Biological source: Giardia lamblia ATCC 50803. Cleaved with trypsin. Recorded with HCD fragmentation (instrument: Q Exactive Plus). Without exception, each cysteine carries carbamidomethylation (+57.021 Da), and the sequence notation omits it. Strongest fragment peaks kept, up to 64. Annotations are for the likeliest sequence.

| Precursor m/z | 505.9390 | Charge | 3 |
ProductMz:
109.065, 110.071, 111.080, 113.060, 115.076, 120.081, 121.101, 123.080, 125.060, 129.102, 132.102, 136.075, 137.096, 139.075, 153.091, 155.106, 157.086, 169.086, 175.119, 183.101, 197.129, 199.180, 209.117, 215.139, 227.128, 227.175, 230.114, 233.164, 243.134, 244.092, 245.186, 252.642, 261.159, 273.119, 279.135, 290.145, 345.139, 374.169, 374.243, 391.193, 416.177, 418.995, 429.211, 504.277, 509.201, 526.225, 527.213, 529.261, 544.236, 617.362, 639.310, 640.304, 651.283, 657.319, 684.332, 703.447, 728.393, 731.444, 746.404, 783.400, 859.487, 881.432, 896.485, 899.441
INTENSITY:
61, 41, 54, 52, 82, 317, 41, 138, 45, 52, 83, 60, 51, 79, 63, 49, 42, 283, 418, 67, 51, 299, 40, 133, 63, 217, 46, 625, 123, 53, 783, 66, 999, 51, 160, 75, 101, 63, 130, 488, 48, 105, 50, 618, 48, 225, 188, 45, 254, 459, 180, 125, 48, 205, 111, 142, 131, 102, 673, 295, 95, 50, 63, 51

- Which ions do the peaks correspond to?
  175.119	y1
290.145	y2
391.193	y3
504.277	y4
252.642	y4^2+
617.362	y5
746.404	y6
859.487	y7
429.211	b4
544.236	b5
657.319	b6
899.441	b8
273.119	y2-NH3
374.169	y3-NH3
728.393	y6-H2O
526.225	b5-H2O
527.213	b5-NH3
639.310	b6-H2O
881.432	b8-H2O
197.129	int(IT-H2O)
199.180	int(LI-CO)
215.139	int(IT)
227.175	int(LI)
230.114	int(TQ)
243.134	int(IE)
244.092	int(QD)
345.139	int(TQD)
416.177	int(ATQD)

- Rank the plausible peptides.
  1. QATQDLIEIITDR [confident]

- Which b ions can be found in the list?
  b4, b5, b6 and b8.

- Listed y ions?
  y1, y2, y3, y4, y5, y6 and y7.

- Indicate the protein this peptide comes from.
  Ribosomal protein S14 (GL50803_007878, E2RU83, Giardia intestinalis), residues 70 to 82.